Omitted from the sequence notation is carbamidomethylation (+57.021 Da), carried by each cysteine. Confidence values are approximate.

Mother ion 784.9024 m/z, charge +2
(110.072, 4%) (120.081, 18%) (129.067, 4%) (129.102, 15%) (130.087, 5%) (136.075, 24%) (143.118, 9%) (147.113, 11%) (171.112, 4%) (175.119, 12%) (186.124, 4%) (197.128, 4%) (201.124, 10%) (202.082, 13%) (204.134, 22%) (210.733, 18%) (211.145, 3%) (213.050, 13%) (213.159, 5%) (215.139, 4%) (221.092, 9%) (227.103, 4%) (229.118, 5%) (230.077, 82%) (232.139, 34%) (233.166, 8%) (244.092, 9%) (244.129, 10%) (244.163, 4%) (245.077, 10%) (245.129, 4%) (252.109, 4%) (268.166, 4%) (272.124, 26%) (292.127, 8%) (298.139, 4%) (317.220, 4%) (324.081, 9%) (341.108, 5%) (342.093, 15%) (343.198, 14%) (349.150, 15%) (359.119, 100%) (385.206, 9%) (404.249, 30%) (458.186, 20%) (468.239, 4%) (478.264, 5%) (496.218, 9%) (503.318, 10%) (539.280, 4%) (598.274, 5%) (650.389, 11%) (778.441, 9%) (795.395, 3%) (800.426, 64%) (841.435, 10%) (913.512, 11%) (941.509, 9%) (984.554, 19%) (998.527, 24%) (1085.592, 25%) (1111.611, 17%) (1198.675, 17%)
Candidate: NDEVIGYQFVSLGK
Match confidence: secure
PTMs: none; Formula: C71H109N17O23; Precursor error: +1.3 ppm; Intensity explained: 60%; Backbone bonds with an ion: 12 of 13; Neutral mass: 1567.790 Da
Peak assignments: imm. F = 120.081, y1-H2O = 129.102, y1-NH3 = 130.087, imm. Y = 136.075, int. IG-CO = 143.118, y1 = 147.113, int. IG = 171.112, y2-H2O = 186.124, int. SL = 201.124, a2 = 202.082, y2 = 204.134, b2-NH3 = 213.050, int. VI = 213.159, int. GY = 221.092, int. EV = 229.118, b2 = 230.077, int. DE = 245.077, int. YQ = 292.127, y3 = 317.220, b3-H2O = 341.108, b3-NH3 = 342.093, int. GYQ = 349.150, b3 = 359.119, y4 = 404.249, b4 = 458.186, int. GYQF = 496.218, y5 = 503.318, y6 = 650.389, y7 = 778.441, y8 = 941.509, y9 = 998.527, y10 = 1111.611

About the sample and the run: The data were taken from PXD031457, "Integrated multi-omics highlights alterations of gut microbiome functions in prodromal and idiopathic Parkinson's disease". Peptides were generated by digestion with trypsin. The mass spectrometer used for acquisition was Q Exactive HF.